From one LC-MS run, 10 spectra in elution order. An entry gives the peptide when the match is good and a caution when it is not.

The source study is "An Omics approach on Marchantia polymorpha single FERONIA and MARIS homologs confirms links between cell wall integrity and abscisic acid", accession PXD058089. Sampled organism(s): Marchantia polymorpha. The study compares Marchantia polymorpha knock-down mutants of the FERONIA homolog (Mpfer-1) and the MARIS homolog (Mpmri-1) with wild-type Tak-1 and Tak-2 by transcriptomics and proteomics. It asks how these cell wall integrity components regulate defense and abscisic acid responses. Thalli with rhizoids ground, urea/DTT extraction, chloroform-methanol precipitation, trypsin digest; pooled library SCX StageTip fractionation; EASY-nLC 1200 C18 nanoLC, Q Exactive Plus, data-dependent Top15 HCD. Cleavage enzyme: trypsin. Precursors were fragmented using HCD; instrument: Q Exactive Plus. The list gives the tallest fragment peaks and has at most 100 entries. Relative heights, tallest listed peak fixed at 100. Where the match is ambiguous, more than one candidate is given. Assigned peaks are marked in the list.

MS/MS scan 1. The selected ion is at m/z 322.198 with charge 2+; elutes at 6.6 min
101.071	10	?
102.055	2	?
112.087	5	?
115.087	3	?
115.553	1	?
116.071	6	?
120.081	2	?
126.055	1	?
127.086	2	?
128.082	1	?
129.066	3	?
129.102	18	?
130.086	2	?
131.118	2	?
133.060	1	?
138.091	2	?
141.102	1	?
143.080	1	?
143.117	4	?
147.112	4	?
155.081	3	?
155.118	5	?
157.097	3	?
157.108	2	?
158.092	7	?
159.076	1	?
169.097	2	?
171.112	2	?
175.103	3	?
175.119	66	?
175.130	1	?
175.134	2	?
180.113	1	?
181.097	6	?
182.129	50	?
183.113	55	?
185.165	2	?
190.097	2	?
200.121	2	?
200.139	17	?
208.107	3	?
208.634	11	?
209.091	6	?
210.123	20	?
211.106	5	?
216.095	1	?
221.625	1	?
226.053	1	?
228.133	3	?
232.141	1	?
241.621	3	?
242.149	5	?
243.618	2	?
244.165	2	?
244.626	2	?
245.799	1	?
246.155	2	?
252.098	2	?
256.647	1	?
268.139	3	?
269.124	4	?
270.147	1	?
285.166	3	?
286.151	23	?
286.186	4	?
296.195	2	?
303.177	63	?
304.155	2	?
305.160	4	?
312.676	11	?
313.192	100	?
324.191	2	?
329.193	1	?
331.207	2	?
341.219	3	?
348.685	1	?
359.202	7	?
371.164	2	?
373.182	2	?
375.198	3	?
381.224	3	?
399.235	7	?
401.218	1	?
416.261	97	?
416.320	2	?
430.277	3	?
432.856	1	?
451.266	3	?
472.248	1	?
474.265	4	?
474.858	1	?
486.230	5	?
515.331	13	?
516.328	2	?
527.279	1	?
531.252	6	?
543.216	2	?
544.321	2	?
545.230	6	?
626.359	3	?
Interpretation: no reliable match

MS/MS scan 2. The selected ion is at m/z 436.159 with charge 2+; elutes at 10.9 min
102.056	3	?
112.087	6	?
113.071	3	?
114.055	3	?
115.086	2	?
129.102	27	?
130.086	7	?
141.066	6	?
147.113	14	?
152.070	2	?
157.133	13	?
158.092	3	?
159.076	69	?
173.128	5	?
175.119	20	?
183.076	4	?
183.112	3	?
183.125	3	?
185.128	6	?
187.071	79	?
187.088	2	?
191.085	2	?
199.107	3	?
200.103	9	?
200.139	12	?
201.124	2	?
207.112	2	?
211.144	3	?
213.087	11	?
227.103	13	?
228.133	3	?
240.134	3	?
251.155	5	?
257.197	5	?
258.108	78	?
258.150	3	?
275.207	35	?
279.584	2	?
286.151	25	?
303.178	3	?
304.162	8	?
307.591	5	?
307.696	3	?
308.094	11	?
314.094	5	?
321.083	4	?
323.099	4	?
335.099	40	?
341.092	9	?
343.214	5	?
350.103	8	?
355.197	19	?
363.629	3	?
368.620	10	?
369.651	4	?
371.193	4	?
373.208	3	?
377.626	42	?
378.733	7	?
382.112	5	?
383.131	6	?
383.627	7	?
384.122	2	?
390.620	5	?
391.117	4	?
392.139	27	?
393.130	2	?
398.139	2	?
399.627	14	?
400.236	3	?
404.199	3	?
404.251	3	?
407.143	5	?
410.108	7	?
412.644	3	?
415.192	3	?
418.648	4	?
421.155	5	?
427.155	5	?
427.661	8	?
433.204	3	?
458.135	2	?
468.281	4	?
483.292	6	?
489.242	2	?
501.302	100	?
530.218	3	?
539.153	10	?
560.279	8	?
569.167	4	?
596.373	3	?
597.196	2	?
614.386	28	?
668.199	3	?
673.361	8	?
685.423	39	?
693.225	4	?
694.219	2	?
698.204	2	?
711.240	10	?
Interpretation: no confident match

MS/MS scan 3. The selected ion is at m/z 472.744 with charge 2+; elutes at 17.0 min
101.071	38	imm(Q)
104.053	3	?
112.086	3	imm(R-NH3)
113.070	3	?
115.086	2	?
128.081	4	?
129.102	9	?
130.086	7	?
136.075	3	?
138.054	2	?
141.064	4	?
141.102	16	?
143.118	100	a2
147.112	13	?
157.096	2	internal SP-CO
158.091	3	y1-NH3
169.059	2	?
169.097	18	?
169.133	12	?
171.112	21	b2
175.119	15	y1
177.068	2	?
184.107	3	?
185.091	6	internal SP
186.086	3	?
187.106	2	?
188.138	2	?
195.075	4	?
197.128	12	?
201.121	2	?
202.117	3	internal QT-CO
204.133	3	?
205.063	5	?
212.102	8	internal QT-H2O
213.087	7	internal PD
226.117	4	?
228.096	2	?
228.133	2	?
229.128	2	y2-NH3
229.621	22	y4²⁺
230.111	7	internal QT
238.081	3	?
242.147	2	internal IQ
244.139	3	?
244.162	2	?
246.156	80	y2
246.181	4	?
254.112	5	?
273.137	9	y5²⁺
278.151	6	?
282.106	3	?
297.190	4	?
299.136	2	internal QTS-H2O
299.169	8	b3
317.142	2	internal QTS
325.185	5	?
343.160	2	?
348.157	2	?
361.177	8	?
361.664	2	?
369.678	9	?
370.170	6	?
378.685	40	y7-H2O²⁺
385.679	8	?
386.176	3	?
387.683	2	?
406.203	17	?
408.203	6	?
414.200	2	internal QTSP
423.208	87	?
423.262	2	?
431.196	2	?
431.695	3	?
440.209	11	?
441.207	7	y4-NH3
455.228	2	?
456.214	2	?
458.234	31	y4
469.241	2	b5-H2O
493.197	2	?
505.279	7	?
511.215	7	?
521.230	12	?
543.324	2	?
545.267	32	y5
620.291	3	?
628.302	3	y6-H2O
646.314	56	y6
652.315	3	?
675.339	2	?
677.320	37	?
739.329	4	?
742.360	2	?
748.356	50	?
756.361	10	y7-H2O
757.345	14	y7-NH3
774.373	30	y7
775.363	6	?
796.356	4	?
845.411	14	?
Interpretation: GIQTSPDAR, probability 95%
Calculated monoisotopic mass: 943.4723 Da
Apparently also in the isolation window: VPAGVDSGSR (2+, m/z 472.74): b2 197.128, b4 325.185, y4 406.203, y5 521.230, y7 677.320, y8 748.356, y9 845.411

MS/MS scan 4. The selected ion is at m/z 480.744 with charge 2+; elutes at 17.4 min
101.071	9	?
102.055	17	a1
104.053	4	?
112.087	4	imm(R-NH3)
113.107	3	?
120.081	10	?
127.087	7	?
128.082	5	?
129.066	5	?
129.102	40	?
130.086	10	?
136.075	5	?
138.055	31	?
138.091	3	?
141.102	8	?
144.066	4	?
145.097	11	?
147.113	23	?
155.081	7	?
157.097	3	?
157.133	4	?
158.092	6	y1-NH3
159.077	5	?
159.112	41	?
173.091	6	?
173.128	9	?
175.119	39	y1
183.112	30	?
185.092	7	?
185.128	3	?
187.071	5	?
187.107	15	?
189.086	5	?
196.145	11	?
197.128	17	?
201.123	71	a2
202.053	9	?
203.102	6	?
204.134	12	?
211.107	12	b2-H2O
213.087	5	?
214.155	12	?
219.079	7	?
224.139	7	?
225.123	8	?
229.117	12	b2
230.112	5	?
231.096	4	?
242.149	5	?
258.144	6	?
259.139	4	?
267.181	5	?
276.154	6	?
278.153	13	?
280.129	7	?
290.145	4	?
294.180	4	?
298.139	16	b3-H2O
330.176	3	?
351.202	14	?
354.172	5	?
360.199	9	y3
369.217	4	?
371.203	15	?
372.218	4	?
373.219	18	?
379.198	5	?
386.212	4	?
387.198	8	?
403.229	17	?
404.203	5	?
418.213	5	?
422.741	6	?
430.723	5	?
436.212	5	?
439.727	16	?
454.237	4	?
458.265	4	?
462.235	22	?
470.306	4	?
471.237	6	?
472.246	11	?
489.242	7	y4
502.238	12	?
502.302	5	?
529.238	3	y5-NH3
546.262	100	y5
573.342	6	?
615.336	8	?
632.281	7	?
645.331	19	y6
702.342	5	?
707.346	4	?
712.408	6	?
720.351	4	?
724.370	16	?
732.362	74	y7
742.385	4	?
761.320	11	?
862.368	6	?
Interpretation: EVSVGENAR, probability 90%
Calculated monoisotopic mass: 959.4672 Da

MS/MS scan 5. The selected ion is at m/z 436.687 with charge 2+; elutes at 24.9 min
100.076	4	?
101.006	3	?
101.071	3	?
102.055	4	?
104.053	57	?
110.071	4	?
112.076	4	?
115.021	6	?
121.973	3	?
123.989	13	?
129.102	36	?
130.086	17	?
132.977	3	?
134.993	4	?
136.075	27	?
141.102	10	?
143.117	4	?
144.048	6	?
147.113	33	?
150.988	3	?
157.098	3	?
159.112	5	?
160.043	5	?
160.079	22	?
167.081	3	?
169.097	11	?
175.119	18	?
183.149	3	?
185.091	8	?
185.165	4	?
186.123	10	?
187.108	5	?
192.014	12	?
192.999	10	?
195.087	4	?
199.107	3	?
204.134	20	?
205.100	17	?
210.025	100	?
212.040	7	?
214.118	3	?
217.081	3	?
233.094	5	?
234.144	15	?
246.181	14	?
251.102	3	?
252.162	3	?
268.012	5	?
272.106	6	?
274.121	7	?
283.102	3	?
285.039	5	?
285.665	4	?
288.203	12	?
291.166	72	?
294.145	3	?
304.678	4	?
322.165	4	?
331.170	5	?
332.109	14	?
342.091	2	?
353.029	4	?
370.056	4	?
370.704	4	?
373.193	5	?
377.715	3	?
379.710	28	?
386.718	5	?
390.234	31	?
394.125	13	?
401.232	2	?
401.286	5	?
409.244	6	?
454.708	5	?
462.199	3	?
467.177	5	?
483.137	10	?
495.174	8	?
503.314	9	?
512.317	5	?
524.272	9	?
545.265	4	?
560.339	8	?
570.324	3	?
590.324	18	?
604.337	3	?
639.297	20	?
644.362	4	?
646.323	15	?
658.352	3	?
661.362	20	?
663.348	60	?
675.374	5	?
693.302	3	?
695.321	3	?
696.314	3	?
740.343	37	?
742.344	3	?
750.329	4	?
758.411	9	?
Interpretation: unassigned

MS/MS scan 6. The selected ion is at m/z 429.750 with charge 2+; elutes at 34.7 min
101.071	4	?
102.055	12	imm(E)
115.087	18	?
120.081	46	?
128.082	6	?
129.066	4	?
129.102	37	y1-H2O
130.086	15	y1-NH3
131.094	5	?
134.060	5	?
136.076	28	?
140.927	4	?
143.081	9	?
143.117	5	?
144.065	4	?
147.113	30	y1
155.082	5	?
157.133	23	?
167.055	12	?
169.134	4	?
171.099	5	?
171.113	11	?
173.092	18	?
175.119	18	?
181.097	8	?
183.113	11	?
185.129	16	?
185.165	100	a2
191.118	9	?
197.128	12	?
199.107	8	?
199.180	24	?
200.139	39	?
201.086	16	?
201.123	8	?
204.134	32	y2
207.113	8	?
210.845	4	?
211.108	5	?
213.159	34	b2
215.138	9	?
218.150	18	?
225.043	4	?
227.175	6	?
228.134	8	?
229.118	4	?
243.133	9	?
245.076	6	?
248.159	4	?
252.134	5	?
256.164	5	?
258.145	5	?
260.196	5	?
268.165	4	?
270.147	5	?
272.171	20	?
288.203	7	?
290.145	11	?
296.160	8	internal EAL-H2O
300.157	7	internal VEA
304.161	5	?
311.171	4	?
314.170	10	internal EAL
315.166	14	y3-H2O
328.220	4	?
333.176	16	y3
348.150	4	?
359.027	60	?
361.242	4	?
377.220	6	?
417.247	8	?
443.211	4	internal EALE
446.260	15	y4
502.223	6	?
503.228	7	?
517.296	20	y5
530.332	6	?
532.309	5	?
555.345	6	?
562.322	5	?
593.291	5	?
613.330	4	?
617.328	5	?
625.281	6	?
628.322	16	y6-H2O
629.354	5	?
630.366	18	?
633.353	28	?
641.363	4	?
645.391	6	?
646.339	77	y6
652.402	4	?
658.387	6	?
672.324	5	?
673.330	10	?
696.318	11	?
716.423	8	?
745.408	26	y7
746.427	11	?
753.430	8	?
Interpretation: IVEALEGK, probability 95%
Calculated monoisotopic mass: 857.4858 Da

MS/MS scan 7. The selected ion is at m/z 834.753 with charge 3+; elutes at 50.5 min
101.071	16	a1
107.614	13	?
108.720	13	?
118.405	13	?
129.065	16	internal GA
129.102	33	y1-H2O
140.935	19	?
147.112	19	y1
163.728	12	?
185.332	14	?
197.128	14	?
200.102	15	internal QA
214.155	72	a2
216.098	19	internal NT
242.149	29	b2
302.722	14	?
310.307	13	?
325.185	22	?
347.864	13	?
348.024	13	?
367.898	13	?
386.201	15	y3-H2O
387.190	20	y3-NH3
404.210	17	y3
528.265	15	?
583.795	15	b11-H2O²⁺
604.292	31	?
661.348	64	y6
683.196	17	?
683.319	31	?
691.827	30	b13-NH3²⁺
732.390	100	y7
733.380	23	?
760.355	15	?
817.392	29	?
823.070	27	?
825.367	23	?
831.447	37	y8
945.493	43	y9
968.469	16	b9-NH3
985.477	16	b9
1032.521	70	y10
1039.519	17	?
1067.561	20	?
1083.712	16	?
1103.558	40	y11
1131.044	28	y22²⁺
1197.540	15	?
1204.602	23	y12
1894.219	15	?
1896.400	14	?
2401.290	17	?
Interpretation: QIGAEKTEQAQNTASNVAGTVQEK, probability 90%
Calculated monoisotopic mass: 2501.2358 Da

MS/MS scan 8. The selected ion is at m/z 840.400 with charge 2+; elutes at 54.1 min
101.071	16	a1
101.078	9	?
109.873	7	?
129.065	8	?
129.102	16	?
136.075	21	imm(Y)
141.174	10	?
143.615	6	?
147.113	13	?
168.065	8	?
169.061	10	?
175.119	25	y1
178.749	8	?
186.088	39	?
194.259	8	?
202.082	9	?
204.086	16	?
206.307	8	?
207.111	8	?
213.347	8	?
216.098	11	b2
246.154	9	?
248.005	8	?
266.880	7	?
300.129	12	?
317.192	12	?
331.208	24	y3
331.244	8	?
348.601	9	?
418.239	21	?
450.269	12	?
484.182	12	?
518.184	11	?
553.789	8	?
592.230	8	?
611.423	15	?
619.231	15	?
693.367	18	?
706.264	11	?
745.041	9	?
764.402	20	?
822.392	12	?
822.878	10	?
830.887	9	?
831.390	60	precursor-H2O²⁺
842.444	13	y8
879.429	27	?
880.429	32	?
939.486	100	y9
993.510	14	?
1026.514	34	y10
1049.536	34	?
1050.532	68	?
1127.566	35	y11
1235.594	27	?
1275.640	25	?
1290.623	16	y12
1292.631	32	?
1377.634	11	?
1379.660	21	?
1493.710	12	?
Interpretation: QSSSYTSPGPLEDGVR, probability 95%
Calculated monoisotopic mass: 1678.7798 Da
Apparently also in the isolation window: GQNSGGQGLDAFQTAAR (2+, m/z 839.40): b2 186.088, y2 246.154, b3 300.129, y3 317.192, y4 418.239, y6 693.367, y7 764.402, y8 879.429, y10 1049.536

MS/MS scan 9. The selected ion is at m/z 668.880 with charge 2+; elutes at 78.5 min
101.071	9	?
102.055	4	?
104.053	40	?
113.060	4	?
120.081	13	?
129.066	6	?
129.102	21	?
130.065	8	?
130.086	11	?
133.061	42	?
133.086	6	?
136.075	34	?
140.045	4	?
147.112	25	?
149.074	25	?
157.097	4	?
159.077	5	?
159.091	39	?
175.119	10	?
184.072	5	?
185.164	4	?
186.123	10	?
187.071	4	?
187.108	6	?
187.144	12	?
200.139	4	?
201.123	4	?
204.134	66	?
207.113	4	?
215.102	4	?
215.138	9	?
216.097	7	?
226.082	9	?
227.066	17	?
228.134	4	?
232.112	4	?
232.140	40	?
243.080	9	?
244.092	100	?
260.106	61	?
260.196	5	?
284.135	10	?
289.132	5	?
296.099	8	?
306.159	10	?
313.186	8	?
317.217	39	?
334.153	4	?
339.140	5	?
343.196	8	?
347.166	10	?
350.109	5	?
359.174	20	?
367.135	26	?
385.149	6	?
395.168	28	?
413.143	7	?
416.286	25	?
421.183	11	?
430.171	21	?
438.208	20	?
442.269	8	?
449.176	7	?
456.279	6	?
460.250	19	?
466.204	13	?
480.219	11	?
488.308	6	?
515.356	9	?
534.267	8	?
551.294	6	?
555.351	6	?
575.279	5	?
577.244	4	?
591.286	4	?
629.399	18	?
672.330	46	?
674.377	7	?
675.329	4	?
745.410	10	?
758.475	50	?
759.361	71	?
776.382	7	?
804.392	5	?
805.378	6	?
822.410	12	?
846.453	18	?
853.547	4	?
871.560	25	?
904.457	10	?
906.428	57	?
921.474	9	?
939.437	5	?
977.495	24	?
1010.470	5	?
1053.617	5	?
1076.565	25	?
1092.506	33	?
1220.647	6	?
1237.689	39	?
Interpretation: unknown

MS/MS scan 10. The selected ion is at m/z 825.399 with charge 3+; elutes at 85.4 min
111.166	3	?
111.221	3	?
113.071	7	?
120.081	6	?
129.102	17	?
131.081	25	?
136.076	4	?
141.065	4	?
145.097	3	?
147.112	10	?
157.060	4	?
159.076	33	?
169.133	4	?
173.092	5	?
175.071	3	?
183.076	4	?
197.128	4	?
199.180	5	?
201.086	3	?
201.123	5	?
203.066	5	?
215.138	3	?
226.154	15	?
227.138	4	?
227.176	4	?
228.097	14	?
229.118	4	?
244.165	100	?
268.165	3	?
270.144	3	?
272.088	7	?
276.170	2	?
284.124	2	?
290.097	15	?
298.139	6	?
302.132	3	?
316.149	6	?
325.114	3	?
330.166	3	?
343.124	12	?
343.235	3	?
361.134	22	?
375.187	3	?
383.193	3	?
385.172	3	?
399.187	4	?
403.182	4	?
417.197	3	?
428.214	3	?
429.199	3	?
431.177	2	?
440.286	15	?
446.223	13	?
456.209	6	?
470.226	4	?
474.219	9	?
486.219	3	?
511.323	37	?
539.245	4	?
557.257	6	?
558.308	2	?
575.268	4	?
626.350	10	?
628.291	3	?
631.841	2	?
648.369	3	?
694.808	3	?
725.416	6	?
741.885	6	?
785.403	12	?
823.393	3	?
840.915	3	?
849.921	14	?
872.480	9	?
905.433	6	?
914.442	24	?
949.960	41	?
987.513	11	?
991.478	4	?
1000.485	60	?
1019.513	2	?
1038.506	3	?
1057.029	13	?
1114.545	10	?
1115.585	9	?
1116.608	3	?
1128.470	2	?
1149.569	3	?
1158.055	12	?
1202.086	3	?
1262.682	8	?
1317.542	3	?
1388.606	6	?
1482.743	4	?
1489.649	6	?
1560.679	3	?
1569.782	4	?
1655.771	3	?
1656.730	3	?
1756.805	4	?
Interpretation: no peptide assigned